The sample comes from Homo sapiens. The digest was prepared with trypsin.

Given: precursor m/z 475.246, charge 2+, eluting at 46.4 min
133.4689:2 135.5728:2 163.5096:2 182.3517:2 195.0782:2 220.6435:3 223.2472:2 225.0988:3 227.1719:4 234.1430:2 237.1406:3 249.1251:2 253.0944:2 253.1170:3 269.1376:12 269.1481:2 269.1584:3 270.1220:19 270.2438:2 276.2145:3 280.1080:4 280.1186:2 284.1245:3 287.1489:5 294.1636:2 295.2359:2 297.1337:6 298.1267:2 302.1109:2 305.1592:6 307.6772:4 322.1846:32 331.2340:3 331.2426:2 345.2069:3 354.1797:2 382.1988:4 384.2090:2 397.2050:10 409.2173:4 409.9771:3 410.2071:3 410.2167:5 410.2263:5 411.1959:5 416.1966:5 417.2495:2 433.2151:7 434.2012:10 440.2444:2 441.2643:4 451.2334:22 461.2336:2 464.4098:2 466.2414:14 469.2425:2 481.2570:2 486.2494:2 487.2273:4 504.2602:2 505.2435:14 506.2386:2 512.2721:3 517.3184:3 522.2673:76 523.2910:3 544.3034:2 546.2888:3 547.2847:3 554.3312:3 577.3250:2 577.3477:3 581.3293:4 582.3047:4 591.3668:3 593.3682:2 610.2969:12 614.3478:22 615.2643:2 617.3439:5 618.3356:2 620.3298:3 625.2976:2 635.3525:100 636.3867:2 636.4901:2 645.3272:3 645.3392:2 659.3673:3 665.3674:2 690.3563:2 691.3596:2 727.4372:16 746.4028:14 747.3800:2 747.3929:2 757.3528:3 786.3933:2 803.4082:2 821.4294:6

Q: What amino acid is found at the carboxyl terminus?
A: Arginine (R).

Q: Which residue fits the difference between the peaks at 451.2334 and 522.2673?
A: The two peaks differ by 71.0339; this matches alanine (A), residue mass 71.0371.

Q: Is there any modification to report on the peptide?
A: No, nothing to report.

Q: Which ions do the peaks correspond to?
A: [(322.1846, "y2"), (451.2334, "y3"), (522.2673, "y4"), (635.3525, "y5"), (821.4294, "y6"), (305.1592, "y2-NH3"), (433.2151, "y3-H2O"), (434.2012, "y3-NH3"), (504.2602, "y4-H2O"), (505.2435, "y4-NH3"), (617.3439, "y5-H2O"), (297.1337, "b2-H2O"), (410.2167, "b3-H2O"), (481.2570, "b4-H2O"), (610.2969, "b5-H2O"), (287.1489, "a2"), (466.2414, "prec-H2O++")]

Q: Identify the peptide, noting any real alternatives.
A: QWLAEFR 0.99

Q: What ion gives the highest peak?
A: You are looking at y5 at m/z 635.3525, which corresponds to the last 5 residues (LAEFR), charge 1+.

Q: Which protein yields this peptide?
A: Dihydrolipoyllysine-residue acetyltransferase component of pyruvate dehydrogenase complex, mitochondrial (DLAT, P10515), residues 630 to 636.

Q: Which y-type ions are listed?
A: y2, y3, y4, y5 and y6.

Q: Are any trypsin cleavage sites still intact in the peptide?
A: Count: 0.